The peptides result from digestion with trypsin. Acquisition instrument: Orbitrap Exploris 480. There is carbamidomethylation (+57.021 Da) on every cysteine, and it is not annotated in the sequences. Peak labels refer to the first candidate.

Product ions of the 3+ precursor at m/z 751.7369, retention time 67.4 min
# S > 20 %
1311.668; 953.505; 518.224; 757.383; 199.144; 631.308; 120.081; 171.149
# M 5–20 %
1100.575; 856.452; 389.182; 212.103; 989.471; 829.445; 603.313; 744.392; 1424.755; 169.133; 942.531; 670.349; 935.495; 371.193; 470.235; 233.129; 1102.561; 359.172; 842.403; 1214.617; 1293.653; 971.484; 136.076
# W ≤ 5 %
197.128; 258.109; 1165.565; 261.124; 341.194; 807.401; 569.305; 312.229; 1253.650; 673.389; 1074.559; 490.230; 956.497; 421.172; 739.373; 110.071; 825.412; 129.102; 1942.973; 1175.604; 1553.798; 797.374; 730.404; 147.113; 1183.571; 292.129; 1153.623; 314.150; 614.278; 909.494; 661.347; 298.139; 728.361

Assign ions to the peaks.
147.113 -> y1 +K; 341.194 -> y3 +GH; 470.235 -> y4 +E; 569.305 -> y5 +V; 670.349 -> y6 +T; 757.383 -> y7 +S; 856.452 -> y8 +V; 953.505 -> y9 +P; 1100.575 -> y10 +F; 1214.617 -> y11 +N; 1311.668 -> y12 +P; 1424.755 -> y13 +I; 1553.798 -> y14 +E; 971.484 -> y17^2+ +PYQ; 199.144 -> b2 +VV; 312.229 -> b3 +I; 829.445 -> b7; 942.531 -> b8 +I; 1153.623 -> b10 +PN; 129.102 -> y1-18; 739.373 -> y7-18; 935.495 -> y9-18; 1293.653 -> y12-18; 171.149 -> a2; 169.133 -> internal PV-28; 197.128 -> internal PV; 212.103 -> internal PN; 233.129 -> internal PY-28; 258.109 -> internal QE; 261.124 -> internal PY; 292.129 -> internal YQ; 359.172 -> internal PNF; 371.193 -> internal QEI; 389.182 -> internal PYQ; 421.172 -> internal YQE; 518.224 -> internal PYQE; 631.308 -> internal PYQEI; 728.361 -> internal PYQEIP; 110.071 -> Imm-H; 120.081 -> Imm-F; 136.076 -> Imm-Y

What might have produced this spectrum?
VVIPYQEIPNFPVSTVEGHK 99%

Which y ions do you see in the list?
y1, y3, y4, y5, y6, y7, y8, y9, y10, y11, y12, y13, y14 and y17.

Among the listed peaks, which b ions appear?
b2, b3, b7, b8 and b10.